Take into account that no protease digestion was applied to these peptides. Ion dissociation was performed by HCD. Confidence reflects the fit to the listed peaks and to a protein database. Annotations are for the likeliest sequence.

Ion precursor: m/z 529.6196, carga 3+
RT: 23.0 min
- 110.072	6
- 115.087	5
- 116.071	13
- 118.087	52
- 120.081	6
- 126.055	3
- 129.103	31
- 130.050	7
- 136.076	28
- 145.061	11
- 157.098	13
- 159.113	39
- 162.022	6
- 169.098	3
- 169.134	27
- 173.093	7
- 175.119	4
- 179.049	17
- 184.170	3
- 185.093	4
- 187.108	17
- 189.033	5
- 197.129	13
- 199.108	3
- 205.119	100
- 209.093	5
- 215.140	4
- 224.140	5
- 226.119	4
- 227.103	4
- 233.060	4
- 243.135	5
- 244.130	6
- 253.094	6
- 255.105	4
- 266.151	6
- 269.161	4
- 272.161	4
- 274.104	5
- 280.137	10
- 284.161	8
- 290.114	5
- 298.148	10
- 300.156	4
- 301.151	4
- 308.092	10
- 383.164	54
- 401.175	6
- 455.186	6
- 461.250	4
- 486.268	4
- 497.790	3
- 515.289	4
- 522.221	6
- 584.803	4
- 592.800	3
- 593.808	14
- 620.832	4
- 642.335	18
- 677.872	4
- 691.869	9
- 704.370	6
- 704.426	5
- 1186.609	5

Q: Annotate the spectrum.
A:
118.087: y1 +V
205.119: y2 +S
157.098: b2 +VG
244.130: b3 +S
301.151: b4 +G
486.268: b6 +GK
1186.609: b13
593.808: b13++
642.335: b14++ +P
691.869: b15++ +V
187.108: y2-H2O
226.119: b3-H2O
584.803: b13-H2O++
129.103: a2
145.061: int GS
169.134: int PV-CO
197.129: int PV
199.108: int EP-CO
209.093: int EP-H2O
215.140: int EI-CO
227.103: int EP
243.135: int EI
266.151: int PVS-H2O
274.104: int SGE
284.161: int PVS
300.156: int GEI

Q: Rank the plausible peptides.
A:
- VGSGGKGKSGEIEPVSV | 99%

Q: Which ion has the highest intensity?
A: The peak at m/z 205.119 is y2: the last 2 residues (SV), charge 1+.

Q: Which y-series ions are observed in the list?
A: y1 and y2.

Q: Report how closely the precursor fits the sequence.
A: The theoretical m/z is 529.6177, which gives an error of +3.7 ppm.

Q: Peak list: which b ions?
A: b2, b3, b4, b6, b13, b14 and b15.